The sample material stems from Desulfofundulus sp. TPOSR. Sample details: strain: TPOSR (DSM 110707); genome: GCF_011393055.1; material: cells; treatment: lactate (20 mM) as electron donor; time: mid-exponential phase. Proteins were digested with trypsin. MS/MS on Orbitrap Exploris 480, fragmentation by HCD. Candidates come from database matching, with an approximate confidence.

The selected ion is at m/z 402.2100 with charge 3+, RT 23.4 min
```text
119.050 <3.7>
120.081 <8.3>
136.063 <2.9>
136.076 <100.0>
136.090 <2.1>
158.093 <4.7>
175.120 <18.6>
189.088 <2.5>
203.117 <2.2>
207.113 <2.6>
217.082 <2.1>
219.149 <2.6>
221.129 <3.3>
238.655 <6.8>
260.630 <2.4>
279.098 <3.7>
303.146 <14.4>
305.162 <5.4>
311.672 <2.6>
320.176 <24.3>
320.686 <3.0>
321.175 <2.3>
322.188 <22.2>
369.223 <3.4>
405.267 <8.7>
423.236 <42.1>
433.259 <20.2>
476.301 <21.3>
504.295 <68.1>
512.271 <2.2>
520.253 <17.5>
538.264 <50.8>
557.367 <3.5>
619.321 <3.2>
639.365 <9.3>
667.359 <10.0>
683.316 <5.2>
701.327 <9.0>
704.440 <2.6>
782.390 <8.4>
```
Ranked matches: {"YRLAYDTFR": "very high, 99%"}
Modifications: none
Elemental formula: C56H81N15O15
Monoisotopic mass: 1203.6037 Da
Explained intensity: 92%
Backbone bonds with an ion: 7 of 8
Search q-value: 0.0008
Measured neutral mass: 1203.608 Da
Order not fixed by the main ion series: Y1-R2
Assigned peaks:
175.120  y1
322.188  y2
423.236  y3
538.264  y4
701.327  y5
320.176  b2
433.259  b3
504.295  b4
667.359  b5
782.390  b6
158.093  y1-NH3
305.162  y2-NH3
203.117  y3-H2O 2+
520.253  y4-H2O
260.630  y4-H2O 2+
683.316  y5-H2O
512.271  y8-H2O 2+
303.146  b2-NH3
405.267  a3
476.301  a4
639.365  a5
189.088  int(DT-CO)
217.082  int(DT)
279.098  int(YD)
120.081  Imm-F
136.076  Imm-Y